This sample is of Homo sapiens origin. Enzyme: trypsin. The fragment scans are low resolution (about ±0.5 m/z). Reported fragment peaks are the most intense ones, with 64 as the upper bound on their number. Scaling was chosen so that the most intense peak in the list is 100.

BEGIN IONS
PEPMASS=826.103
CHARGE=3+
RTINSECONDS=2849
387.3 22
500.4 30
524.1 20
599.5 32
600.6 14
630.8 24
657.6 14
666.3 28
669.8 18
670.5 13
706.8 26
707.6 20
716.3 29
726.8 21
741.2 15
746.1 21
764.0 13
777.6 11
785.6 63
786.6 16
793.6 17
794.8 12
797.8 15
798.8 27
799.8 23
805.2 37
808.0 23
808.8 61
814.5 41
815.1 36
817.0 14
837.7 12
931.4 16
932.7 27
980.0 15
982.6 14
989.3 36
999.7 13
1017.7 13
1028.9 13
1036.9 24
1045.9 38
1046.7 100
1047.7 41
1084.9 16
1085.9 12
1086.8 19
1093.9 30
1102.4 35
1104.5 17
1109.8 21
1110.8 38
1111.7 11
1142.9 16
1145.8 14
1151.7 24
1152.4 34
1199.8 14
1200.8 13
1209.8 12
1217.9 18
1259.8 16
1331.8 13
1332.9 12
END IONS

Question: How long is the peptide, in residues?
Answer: It contains 21 residues.

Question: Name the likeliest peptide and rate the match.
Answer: {"QTIPHYYLSIDVNM(ox)GEVLLVR": "very high, 99%"}

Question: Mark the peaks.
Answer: 1046.7 [y9], 785.6 [y7], 1047.7 [y9 13C], 1045.9 [b18++], 989.3 [b17++], 1102.4 [b19++], 599.5 [y5], 500.4 [y4], 716.3 [b12++], 932.7 [y8], 1151.7 [b20++], 1036.9 [b18-H2O++], 387.3 [y3], 524.1 [y9++], 786.6 [y7 13C], 657.6 [b11-H2O++], 1145.8 [y10], 600.6 [y5 13C], 1331.8 [b11], 764.0 [b13-H2O++], 1332.9 [b11 13C], 837.7 [b14-H2O++]

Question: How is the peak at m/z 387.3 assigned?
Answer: At m/z 387.3 the ion is y3, which denotes the last 3 residues (LVR), charge 1+.

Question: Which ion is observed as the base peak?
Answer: The peak at m/z 1046.7 comes from y9, that is, the last 9 residues (NMGEVLLVR), charge 1+.

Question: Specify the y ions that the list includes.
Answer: y3, y4, y5, y7, y8, y9 and y10.